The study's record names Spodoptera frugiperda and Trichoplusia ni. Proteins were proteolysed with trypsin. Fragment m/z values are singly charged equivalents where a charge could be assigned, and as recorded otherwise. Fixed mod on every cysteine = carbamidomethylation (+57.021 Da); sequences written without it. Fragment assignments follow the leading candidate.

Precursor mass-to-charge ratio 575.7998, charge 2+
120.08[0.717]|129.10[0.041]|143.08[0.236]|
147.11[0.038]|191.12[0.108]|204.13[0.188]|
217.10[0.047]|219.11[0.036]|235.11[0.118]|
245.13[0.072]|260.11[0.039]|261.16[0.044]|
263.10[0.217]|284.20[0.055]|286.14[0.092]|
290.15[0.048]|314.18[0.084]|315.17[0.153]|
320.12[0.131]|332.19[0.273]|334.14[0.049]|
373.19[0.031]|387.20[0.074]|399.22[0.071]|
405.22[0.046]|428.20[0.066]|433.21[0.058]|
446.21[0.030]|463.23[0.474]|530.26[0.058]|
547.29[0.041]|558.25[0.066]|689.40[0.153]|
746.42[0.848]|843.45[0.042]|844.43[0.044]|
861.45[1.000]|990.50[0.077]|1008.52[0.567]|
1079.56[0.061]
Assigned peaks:
- immonium F, 120.08
- y(1)-H2O, 129.10
- b(2), 143.08
- y(1), 147.11
- int(AF-CO), 191.12
- y(2), 204.13
- int(AF), 219.11
- int(FN[Deamidated]-CO), 235.11
- int(MQ), 260.11
- int(FN[Deamidated]), 263.10
- int(GLL), 284.20
- int(N[Deamidated]GL), 286.14
- b(3), 290.15
- y(3)-H2O, 314.18
- y(3)-NH3, 315.17
- int(FN[Deamidated]G), 320.12
- y(3), 332.19
- int(AFN[Deamidated]), 334.14
- int(LMQ), 373.19
- int(N[Deamidated]GLL), 399.22
- int(FN[Deamidated]GL), 433.21
- y(4)-NH3, 446.21
- y(4), 463.23
- b(6)-NH3, 558.25
- y(6), 689.40
- y(7), 746.42
- y(8)-NH3, 844.43
- y(8), 861.45
- y(9), 1008.52
- y(10), 1079.56
Proposed sequence: AAFN[Deamidated]GLLMQGK
Est. probability: 99%
Could also be: nothing close
PTMs: deamidation on N4; Elemental formula: C51H83N13O15S; Error: -0.2 ppm; Cleavages seen: 9 of 10; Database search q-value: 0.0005; Neutral mass: 1149.585 Da; Order not fixed by the main ion series: none